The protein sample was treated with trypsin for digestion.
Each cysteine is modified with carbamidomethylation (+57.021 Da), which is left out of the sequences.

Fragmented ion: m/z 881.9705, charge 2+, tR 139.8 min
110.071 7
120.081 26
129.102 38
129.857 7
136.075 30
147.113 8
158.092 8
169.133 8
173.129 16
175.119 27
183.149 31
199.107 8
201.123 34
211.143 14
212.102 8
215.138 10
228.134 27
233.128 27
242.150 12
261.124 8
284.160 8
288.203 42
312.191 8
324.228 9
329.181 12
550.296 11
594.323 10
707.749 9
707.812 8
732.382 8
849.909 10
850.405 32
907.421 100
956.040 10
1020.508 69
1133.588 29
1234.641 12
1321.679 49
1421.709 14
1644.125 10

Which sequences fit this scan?
LSLQSTLLGANDFDLR
Certainty: confident, 99%

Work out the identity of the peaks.
120.08: imm. F
158.09: y1-17
173.13: a2
175.12: y1
201.12: b2
215.14: int TL
242.15: int LQ
288.20: y2
329.18: int SLQ
550.30: y4
850.41: y7
907.42: y8
1020.51: y9
1133.59: y10
1234.64: y11
1321.68: y12

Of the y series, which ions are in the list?
y1, y2, y4, y7, y8, y9, y10, y11 and y12.

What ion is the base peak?
m/z: 907.421 | Ion: y8 | Description: the last 8 residues (GANDFDLR), charge 1+

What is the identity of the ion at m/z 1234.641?
Assignment for m/z 1234.641: y11, i.e. the last 11 residues (TLLGANDFDLR), charge 1+.

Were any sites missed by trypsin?
Missed cleavages: none.